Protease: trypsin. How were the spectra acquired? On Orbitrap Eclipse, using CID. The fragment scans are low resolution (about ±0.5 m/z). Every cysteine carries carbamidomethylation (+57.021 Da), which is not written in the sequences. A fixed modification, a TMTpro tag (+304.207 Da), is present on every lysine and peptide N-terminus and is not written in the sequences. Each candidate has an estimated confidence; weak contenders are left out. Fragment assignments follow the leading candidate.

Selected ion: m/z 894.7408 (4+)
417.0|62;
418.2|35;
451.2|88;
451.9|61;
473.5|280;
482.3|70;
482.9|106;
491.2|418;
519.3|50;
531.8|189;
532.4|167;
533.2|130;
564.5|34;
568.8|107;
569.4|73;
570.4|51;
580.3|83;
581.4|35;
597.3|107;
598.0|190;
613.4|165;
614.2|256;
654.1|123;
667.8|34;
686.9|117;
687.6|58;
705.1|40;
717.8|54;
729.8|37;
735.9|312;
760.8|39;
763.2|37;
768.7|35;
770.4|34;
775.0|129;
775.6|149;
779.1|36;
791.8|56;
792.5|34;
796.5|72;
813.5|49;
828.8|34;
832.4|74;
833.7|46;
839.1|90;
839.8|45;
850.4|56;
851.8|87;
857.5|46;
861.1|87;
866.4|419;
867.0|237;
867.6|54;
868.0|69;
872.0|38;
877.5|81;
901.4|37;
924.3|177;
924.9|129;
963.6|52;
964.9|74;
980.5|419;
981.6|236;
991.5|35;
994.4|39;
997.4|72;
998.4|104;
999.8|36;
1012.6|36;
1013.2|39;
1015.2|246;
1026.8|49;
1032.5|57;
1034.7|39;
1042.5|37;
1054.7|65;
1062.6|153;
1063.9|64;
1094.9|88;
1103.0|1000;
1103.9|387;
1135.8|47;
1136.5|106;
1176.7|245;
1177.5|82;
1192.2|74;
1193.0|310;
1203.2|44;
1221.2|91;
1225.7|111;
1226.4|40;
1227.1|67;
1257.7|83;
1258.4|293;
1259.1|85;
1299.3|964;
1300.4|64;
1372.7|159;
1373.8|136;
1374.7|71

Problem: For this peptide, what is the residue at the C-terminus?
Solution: That is lysine (K).

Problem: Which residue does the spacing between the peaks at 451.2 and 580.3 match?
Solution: Here the gap is 129.1, a match for glutamate (E) with its residue mass of 129.0.

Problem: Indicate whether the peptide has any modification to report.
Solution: No, there is none to report.

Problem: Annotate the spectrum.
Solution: 451.2 (y1 +K), 580.3 (y2 +E), 796.5 (y4 +SE), 980.5 (y6 +PS), 1136.5 (y7 +R), 568.8 (y7++), 597.3 (y8++ +G), 654.1 (y9++ +L), 775.0 (y11++ +NQ), 924.3 (y14++ +ANL), 1103.0 (y17++ +PLF), 1257.7 (y19++ +YF), 839.1 (y19+++), 519.3 (b2 +DV), 850.4 (b5 +PFS), 1062.6 (b7 +IV), 1225.7 (b8 +Y), 1372.7 (b9 +F), 491.2 (a2 or y6++), 581.4 (y2 iso1), 981.6 (y6 iso1), 1373.8 (b9 iso1)

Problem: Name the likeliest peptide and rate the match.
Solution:
1) DVPFSIVYFPLFANLNQLGRPSSEEK (very strong)

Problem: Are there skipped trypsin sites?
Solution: No, none.